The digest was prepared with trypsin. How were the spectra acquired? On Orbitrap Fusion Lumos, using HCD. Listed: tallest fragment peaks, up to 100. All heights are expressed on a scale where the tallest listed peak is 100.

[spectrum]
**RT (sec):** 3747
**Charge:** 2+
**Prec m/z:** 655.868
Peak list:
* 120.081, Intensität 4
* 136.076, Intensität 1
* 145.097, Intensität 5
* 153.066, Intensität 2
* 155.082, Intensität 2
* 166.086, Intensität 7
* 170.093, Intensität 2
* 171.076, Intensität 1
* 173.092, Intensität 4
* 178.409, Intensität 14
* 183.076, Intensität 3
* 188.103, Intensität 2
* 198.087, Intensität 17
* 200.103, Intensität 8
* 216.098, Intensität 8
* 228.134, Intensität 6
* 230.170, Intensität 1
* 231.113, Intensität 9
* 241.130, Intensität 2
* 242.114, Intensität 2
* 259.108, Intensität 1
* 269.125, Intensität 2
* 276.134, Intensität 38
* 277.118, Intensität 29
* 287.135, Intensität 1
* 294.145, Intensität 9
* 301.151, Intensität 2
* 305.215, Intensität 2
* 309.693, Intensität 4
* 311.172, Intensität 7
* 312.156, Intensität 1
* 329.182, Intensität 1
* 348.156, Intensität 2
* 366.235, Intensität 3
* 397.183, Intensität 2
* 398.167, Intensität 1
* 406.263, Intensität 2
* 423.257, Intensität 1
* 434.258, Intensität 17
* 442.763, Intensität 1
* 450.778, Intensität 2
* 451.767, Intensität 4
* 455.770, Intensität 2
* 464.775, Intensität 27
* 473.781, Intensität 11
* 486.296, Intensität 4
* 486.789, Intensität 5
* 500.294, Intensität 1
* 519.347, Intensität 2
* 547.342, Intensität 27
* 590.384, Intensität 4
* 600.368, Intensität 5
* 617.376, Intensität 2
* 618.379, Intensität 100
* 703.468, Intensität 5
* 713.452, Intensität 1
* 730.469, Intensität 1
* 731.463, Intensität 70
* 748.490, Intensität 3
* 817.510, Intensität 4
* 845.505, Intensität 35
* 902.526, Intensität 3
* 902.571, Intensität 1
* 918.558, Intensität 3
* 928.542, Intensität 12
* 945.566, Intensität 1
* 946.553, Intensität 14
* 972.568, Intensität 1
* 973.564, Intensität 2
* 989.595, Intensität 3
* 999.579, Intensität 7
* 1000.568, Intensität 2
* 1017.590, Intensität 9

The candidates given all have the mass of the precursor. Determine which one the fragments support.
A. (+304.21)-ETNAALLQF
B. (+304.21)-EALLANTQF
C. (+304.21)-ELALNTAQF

Option: C; peptide: (+304.21)-ELALNTAQF.

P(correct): 99%
Identified fragments: 166.086 y1, 294.145 y2, 434.258 b1, 547.342 b2, 618.379 b3, 731.463 b4, 845.505 b5, 946.553 b6, 1017.590 b7, 276.134 y2-18, 277.118 y2-17, 348.156 y3-17, 600.368 b3-18, 713.452 b4-18, 928.542 b6-18, 999.579 b7-18, 1000.568 b7-17, 406.263 a1, 519.347 a2, 590.384 a3, 703.468 a4, 817.510 a5, 918.558 a6, 989.595 a7, 145.097 internal TA-28, 155.082 internal TA-18, 173.092 internal TA, 188.103 internal NT-28, 198.087 internal NT-18, 200.103 internal AQ, 216.098 internal NT, 228.134 internal LN, 269.125 internal NTA-18, 287.135 internal NTA, 301.151 internal TAQ, 311.172 internal LNT-18, 329.182 internal LNT, 120.081 imm. F, 305.215 whole tag